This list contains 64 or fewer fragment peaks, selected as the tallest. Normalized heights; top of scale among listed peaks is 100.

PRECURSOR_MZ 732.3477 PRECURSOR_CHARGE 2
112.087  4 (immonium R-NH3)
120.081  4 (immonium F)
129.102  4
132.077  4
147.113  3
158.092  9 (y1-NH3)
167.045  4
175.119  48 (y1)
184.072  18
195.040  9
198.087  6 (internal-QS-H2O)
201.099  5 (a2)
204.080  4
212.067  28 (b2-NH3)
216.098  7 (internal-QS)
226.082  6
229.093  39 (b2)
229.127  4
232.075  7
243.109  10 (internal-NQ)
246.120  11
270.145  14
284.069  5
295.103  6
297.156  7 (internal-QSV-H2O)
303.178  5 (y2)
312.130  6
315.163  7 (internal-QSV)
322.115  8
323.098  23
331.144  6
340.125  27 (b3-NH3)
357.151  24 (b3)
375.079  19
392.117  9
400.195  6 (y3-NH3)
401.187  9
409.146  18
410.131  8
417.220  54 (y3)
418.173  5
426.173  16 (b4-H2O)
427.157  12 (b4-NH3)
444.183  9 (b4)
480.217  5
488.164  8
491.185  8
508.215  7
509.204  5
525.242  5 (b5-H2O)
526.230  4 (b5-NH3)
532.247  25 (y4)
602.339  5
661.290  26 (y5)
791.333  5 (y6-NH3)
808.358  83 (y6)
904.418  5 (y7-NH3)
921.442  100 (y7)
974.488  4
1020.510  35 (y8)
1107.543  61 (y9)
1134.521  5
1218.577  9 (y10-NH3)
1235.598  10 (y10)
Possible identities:
- NNQSVIFEDNQR (prob. 0.99)
Modified residues: none; Elemental formula: C60H94N20O23; Calculated monoisotopic mass: 1462.6801 Da; Mass error: +0.5 ppm; Matched intensity: 73%; Bonds covered: 10 of 11; Neutral mass: 1462.681 Da

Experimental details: Organisms in this study: Spodoptera frugiperda and Trichoplusia ni. Conditions of this sample: strain: Sf21; material: cells; extract: tryptic peptides, high pH reversed-phase prefractionated; method: MaxQuant Andromeda peak list, HCD FTMS. Protease for the digest: trypsin. Charge deconvolution was applied to those fragments whose charge was readable.